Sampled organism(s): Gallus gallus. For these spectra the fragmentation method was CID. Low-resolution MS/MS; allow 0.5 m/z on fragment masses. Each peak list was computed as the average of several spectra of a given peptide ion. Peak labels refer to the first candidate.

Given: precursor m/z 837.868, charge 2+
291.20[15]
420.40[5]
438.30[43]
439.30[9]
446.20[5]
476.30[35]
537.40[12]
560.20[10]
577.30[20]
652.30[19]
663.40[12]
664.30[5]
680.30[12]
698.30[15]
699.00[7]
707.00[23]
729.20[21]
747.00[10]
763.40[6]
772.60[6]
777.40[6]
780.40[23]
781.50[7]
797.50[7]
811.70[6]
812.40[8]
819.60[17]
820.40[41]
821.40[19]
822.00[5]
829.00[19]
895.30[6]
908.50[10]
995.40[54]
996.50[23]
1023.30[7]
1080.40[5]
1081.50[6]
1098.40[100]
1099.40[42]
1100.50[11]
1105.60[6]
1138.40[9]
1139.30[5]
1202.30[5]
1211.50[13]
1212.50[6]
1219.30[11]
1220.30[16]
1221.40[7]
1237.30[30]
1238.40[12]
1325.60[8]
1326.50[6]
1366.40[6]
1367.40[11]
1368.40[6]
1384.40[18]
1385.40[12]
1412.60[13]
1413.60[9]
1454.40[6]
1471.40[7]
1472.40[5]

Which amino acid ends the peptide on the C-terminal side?
K (lysine).

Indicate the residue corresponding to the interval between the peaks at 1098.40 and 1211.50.
Measured gap 113.10 versus residue mass 113.08: a match to leucine or isoleucine (L/I).

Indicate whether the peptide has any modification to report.
Modifications to report: none.

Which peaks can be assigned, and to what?
291.20 = y3 +SGK, 438.30 = y4 +F, 537.40 = y5 +V, 652.30 = y6 +D, 780.40 = y7 +Q, 908.50 = y8 +Q, 995.40 = y9 +S, 1098.40 = y10 +C, 1211.50 = y11 +L, 1325.60 = y12 +N, 1412.60 = y13 +S, 707.00 = y13^2, 772.60 = y14^2 +M, 577.30 = b5, 680.30 = b6 +C, 895.30 = b8 +SQ, 1023.30 = b9 +Q, 1138.40 = b10 +D, 1237.30 = b11 +V, 1384.40 = b12 +F, 1471.40 = b13 +S, 1080.40 = y10-H2O, 1081.50 = y10-NH3, 446.20 = b4-H2O, 560.20 = b5-NH3, 1220.30 = b11-NH3, 1366.40 = b12-H2O, 1367.40 = b12-NH3, 1454.40 = b13-NH3, 663.40 = y12^2 or b6-NH3, 829.00 = parent-H2O^2, 439.30 = y4 isotope, 781.50 = y7 isotope, 996.50 = y9 isotope, 1099.40 = y10 isotope, 1139.30 = b10 isotope, 1212.50 = y11 isotope, 1221.40 = b11-NH3 isotope, 1238.40 = b11 isotope, 1326.50 = y12 isotope, 1368.40 = b12-NH3 isotope, 1385.40 = b12 isotope, 1413.60 = y13 isotope, 1472.40 = b13 isotope

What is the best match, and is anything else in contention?
MMSNLCSQQDVFSGK
Probability: 99%

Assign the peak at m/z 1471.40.
Peak at m/z 1471.40, assigned b13: the first 13 residues (MMSNLCSQQDVFS), charge 1+.

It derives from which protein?
Albumin (ALB, P19121), residues 288 to 302.

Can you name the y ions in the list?
y3, y4, y5, y6, y7, y8, y9, y10, y11, y12, y13 and y14.